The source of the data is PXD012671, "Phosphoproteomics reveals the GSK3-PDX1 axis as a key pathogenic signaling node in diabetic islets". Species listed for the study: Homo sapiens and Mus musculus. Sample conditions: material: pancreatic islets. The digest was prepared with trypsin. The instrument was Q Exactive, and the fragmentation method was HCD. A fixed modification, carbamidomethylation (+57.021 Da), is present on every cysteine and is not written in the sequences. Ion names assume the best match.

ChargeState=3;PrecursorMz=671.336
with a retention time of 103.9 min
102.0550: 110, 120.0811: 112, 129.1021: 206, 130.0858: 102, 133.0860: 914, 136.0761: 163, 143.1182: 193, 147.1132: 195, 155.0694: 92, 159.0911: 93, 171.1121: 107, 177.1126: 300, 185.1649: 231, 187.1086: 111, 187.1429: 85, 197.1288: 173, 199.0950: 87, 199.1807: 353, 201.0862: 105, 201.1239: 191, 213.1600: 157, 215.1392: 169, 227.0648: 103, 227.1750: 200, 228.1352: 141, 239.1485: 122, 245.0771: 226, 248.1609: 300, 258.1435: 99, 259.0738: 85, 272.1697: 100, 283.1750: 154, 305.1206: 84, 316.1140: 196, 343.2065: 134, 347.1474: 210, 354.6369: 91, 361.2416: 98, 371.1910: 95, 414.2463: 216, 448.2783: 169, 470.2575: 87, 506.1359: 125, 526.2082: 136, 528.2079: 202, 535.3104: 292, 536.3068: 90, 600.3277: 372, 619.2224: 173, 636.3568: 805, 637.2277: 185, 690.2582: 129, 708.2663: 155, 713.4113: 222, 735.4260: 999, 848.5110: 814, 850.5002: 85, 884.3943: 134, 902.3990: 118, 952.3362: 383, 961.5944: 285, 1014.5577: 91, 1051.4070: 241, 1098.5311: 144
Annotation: 147.1132 (y(1)), 248.1609 (y(2)), 361.2416 (y(3)), 448.2783 (y(4)), 535.3104 (y(5)), 636.3568 (y(6)), 735.4260 (y(7)), 848.5110 (y(8)), 961.5944 (y(9)), 637.2277 (b(5)), 708.2663 (b(6)), 952.3362 (b(8)), 1051.4070 (b(9)), 129.1021 (y(1)-H2O), 130.0858 (y(1)-NH3), 259.0738 (b(2)-H2O), 506.1359 (b(4)-H2O), 619.2224 (b(5)-H2O), 690.2582 (b(6)-H2O), 102.0550 (a(1)), 185.1649 (int(VI-CO)), 187.1429 (int(LT-CO)), 197.1288 (int(LT-H2O)), 199.1807 (int(II-CO)), 201.0862 (int(AE)), 201.1239 (int(VT)), 213.1600 (int(VI)), 215.1392 (int(LT)), 227.0648 (int(ED-H2O)), 227.1750 (int(II)), 245.0771 (int(ED)), 316.1140 (int(AED))
Potential peptides:
#1 EM[Oxidation]SCIAEDVIIVTSSLTK - confident
PTMs: oxidation on M2
Formula: C84H146N20O32S2
Theoretical neutral mass: 2010.9853 Da
Explained intensity: 60%
Backbone bonds with an ion: 12 of 17
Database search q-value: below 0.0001
Precursor neutral mass: 2010.986 Da
Order not fixed by the main ion series: E1-I5, E7-D8